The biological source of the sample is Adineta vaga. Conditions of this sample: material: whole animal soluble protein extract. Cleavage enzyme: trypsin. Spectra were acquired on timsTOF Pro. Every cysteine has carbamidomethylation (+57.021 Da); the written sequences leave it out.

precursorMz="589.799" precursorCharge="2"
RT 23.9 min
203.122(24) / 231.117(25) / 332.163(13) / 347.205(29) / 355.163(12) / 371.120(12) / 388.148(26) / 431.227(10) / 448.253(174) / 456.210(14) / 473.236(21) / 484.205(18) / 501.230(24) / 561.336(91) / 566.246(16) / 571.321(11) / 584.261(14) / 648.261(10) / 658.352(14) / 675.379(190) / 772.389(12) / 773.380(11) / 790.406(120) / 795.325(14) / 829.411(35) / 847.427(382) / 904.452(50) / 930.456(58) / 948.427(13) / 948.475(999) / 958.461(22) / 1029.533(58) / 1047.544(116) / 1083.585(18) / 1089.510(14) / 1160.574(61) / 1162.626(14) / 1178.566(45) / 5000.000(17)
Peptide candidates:
- MVTGDNITTAR [99%]
Share of listed intensity explained: 85%; Bond coverage: 8 of 10; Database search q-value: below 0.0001; Measured neutral mass: 1177.583 Da; Order not shown by the fragments: T9-R11
Peaks accounted for:
  203.12 a2
  231.12 b2
  332.16 b3
  347.21 y3
  388.15 int(TGDN)
  431.23 y4-17
  448.25 y4
  561.34 y5
  658.35 y6-17
  675.38 y6
  772.39 y7-18
  773.38 y7-17
  790.41 y7
  829.41 y8-18
  847.43 y8
  930.46 y9-18
  948.48 y9
  1029.53 y10-18
  1047.54 y10